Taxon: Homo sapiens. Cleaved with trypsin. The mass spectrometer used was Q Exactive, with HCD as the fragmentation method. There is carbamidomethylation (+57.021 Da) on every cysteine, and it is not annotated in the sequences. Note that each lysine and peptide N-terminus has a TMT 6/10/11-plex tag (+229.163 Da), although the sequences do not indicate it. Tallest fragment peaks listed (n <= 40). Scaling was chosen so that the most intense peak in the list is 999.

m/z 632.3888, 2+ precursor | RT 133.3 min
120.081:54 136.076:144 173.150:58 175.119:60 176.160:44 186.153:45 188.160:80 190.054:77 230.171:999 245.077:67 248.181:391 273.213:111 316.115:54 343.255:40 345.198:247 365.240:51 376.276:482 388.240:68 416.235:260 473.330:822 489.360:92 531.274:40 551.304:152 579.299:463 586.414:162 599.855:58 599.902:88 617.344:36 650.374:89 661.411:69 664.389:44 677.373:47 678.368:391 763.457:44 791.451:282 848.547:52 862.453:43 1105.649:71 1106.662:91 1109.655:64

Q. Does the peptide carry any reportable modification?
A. Negative.

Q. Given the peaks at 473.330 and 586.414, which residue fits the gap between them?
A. The step is 113.084; leucine or isoleucine (L/I) has residue mass 113.084 and matches it.

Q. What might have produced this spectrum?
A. DAYVLPK (0.99)

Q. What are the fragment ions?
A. 136.076 -> immonium Y, 230.171 -> intact tag, 345.198 -> b1, 376.276 -> y1, 388.240 -> a2, 416.235 -> b2, 473.330 -> y2, 551.304 -> a3, 579.299 -> b3, 586.414 -> y3, 650.374 -> a4, 678.368 -> b4, 763.457 -> a5, 791.451 -> b5, 848.547 -> y5